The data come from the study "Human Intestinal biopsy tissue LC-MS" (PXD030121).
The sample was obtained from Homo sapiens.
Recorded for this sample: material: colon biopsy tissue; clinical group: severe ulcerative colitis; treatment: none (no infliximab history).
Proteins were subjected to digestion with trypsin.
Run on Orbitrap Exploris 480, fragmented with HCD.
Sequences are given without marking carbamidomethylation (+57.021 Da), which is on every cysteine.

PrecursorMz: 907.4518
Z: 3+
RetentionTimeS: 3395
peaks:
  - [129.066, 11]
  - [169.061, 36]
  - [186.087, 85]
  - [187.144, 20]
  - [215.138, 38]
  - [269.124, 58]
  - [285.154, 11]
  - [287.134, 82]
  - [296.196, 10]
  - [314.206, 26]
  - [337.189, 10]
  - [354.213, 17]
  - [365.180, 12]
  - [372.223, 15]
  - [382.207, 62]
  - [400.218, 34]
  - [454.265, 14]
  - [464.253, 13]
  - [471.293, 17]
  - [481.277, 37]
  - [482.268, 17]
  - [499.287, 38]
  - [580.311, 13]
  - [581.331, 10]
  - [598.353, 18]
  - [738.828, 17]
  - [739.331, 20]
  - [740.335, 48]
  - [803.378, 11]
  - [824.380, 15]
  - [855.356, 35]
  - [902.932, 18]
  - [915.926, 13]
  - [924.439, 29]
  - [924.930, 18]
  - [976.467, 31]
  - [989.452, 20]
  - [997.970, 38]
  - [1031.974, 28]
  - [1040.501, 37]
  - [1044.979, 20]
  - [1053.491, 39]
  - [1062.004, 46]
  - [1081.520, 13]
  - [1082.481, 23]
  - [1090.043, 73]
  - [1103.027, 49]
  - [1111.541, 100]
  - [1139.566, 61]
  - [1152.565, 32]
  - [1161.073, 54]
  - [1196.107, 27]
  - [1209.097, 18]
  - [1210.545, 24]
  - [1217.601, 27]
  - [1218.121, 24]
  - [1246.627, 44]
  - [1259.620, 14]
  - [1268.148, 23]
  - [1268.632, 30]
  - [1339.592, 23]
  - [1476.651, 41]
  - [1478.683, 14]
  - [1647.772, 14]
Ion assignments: 580.31 is y6, 740.34 is y7 +C, 855.36 is y8 +D, 1082.48 is y10 +NI, 1210.55 is y11 +Q, 1339.59 is y12 +E, 1476.65 is y13 +H, 738.83 is y13++, 1647.77 is y14 +K(+43.01), 824.38 is y14++, 924.44 is y16++ +TV, 997.97 is y17++ +F, 1062.00 is y18++ +Q, 1111.54 is y19++ +V, 1161.07 is y20++ +V, 1217.60 is y21++ +L, 1268.15 is y22++ +T, 186.09 is b2 +GQ, 287.13 is b3 +T, 400.22 is b4 +L, 499.29 is b5 +V, 598.35 is b6 +V, 915.93 is y16-NH3++, 989.45 is y17-NH3++, 1053.49 is y18-NH3++, 1103.03 is y19-NH3++, 1152.57 is y20-NH3++, 1209.10 is y21-NH3++, 1259.62 is y22-NH3++, 169.06 is b2-NH3, 269.12 is b3-H2O, 382.21 is b4-H2O, 481.28 is b5-H2O, 482.27 is b5-NH3, 581.33 is b6-NH3, 372.22 is a4, 471.29 is a5, 187.14 is int TL-CO, 215.14 is int TL, 296.20 is int TLV-H2O, 314.21 is int TLV, 739.33 is y13++ isotope
Proposed sequence: GQTLVVQFTVK(+43.01)HEQNIDCGGGYVK
Probability correct: 90%
Modifications: carbamylation on K11 | Chemical formula: C118H186N34O38S | Bond coverage: 15 of 23 | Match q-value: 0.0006 | Protein match: Calreticulin (CALR, P27797) | Location: 88-111 | Measured neutral mass: 2719.334 Da | Order taken from the database: G1-Q2, T9-V10, N15-I16, G19-K24